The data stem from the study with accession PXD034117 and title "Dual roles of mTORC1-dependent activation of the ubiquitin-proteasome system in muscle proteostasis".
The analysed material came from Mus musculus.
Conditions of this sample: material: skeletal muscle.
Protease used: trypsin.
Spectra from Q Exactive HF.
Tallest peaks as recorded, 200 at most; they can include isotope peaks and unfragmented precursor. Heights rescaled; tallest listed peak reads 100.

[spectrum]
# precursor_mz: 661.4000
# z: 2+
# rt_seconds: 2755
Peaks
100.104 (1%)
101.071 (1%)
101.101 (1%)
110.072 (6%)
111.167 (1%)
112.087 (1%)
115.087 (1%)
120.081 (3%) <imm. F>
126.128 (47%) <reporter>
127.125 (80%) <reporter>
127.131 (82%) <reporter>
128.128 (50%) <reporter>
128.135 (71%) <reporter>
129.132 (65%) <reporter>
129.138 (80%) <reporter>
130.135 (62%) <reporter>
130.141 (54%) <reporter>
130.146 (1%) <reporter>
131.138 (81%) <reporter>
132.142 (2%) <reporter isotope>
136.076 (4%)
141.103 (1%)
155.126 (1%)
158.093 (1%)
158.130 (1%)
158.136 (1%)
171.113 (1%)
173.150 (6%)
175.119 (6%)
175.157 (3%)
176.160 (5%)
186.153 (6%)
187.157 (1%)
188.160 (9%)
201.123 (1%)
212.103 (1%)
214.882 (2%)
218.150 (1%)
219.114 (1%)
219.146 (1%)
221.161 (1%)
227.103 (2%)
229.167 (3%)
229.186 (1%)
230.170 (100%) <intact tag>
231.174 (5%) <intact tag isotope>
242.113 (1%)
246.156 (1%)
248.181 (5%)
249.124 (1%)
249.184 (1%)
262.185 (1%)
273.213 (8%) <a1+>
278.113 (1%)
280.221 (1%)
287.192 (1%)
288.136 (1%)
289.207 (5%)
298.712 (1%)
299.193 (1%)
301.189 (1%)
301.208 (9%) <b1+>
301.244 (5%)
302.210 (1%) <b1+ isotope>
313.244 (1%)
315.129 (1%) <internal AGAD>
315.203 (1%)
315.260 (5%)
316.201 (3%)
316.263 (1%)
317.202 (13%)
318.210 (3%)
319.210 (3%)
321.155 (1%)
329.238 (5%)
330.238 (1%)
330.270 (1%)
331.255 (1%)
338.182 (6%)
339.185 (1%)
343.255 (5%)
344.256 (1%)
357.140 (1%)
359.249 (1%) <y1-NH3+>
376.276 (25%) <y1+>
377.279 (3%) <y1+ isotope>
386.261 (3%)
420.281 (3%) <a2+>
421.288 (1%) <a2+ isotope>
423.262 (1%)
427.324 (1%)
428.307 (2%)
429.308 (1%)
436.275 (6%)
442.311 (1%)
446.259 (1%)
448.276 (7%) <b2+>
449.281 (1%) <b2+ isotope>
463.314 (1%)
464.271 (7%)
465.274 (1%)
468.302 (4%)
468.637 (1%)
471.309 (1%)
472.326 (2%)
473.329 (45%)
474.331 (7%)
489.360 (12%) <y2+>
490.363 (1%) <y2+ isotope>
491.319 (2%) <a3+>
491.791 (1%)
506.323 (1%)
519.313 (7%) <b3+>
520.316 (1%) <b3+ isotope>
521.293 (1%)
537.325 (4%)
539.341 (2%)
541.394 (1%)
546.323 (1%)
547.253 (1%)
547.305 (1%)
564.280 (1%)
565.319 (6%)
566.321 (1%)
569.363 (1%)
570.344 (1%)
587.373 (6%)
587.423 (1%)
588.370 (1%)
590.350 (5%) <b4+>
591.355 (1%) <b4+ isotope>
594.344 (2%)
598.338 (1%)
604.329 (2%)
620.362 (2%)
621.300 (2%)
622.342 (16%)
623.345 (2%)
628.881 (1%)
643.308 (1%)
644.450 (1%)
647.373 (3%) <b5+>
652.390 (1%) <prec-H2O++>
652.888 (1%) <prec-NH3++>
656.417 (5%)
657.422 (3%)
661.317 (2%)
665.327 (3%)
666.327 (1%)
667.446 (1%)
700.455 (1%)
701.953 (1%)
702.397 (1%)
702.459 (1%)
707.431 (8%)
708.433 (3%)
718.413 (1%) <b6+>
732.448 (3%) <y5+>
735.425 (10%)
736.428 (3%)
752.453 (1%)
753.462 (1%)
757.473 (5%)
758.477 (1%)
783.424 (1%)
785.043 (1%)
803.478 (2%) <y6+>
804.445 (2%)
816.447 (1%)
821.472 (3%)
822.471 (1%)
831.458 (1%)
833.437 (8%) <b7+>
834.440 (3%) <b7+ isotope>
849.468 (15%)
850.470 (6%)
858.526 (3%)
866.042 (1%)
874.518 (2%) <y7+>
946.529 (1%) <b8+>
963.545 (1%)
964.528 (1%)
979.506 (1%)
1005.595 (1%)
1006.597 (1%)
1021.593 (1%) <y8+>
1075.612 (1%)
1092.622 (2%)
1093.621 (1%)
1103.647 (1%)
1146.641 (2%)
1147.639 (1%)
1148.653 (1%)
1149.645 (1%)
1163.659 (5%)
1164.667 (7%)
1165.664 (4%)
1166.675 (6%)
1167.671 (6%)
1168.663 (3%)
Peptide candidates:
1. (+229.16)-AFAAGADIK(+229.16) [99%]
PTMs: a TMT 6/10/11-plex tag on the N-terminus and a TMT 6/10/11-plex tag on K9 | Elemental formula: C55[13C]8H102N12[15N]2O16 | Monoisotopic mass: 1320.7807 Da | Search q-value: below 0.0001 | Order taken from the database: none